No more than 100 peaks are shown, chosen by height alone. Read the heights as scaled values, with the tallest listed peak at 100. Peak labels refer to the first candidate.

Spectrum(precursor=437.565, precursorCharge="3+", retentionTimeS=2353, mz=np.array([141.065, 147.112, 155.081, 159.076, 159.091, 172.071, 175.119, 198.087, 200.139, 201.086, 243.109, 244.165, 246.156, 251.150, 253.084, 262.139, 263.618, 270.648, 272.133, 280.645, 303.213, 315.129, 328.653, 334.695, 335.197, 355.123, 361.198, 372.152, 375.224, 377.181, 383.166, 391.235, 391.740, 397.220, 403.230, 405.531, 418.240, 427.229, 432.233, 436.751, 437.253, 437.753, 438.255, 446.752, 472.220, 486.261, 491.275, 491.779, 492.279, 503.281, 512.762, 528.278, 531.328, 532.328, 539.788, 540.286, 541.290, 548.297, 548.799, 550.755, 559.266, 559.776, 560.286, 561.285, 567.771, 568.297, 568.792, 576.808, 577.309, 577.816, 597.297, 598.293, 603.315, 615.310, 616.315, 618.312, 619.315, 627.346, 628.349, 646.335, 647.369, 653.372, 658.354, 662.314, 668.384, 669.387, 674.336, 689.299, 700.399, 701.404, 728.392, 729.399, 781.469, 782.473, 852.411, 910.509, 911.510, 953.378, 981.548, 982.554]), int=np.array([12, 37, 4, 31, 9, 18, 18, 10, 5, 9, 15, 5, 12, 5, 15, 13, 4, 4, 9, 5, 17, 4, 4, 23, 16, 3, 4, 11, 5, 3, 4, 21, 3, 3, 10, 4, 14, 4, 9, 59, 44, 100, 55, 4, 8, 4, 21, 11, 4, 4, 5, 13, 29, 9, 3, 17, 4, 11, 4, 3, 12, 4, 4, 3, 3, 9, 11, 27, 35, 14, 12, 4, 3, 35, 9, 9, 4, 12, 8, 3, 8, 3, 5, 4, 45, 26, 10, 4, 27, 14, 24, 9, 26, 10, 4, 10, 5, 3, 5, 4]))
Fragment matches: 147.112 is y1, 303.213 is y2, 418.240 is y3, 531.328 is y4, 668.384 is y5, 334.695 is y5^2, 781.469 is y6, 391.235 is y6^2, 910.509 is y7, 981.548 is y8, 491.275 is y8^2, 548.297 is y9^2, 576.808 is y10^2, 159.076 is b2, 446.752 is y7-H2O^2, 539.788 is y9-NH3^2, 568.297 is y10-NH3^2, 141.065 is b2-H2O, 198.087 is b3-H2O, 383.166 is b5-H2O, 172.071 is GN internal, 201.086 is AE internal, 243.109 is GNA internal, 251.150 is IH internal, 272.133 is DR internal, 315.129 is NAE internal, 372.152 is GNAE internal, 335.197 is y5^2+i, 391.740 is y6^2+i, 491.779 is y8^2+i, 492.279 is y8^2+2i, 532.328 is y4+i, 548.799 is y9^2+i, 577.309 is y10^2+i, 577.816 is y10^2+2i, 669.387 is y5+i, 782.473 is y6+i, 911.510 is y7+i, 982.554 is y8+i
Candidate: GTGNAEIHLDRK, probability 0.99
Elemental formula: C54H91N19O19
Monoisotopic mass: 1309.6739 Da
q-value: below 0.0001
From protein: Transcription termination factor Rho (rho, A0A1Z3NDS0)
Position in protein: 481-492
Observed mass: 1309.673 Da
Residues whose order the peaks leave open: G1-T2

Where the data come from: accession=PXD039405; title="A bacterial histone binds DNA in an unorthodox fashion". Sample details: organism: Bdellovibrio bacteriovorus; material: cells; extract: whole cell extract; method: Q Exactive, HCD, 120 min gradient. enzyme=trypsin. Fragmentation used: HCD.